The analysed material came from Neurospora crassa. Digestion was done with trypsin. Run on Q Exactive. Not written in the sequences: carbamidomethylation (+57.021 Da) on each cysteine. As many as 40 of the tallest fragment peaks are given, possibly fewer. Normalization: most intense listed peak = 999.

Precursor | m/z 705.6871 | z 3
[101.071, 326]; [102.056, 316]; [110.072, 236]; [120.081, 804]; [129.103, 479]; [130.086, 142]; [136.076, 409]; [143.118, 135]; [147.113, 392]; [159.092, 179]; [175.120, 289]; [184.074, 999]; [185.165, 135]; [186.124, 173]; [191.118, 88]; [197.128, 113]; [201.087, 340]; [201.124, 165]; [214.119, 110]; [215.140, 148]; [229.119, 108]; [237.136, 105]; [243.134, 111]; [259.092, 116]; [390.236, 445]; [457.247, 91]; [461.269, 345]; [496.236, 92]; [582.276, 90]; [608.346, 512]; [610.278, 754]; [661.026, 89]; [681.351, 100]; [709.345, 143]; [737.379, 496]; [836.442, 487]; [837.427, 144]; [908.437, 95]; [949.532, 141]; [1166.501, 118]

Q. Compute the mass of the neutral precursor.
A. In daltons, 2114.039, from (m/z − 1.00728) × 3.

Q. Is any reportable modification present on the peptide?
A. No.

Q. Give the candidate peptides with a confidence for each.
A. VHGMANVQAEELVEFASGVK
ID confidence: 99%

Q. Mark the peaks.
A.
imm Q 101.071
imm E 102.056
imm H 110.072
imm F 120.081
y1-H2O 129.103
y1-NH3 130.086
y1 147.113
NV-CO internal 186.124
AE internal 201.087
VE-CO internal 201.124
NV internal 214.119
EL-CO internal 215.140
VE internal 229.119
b2 237.136
EL internal 243.134
EE internal 259.092
y4 390.236
y5 461.269
b5 496.236
y6 608.346
b6 610.278
a7 681.351
b7 709.345
y7 737.379
y8 836.442
y16-NH3^2+ 837.427
b9 908.437
y9 949.532

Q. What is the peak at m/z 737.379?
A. m/z 737.379 is identified as y7, representing the last 7 residues (EFASGVK), charge 1+.

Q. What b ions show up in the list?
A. b2, b5, b6, b7 and b9.

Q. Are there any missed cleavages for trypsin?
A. None present.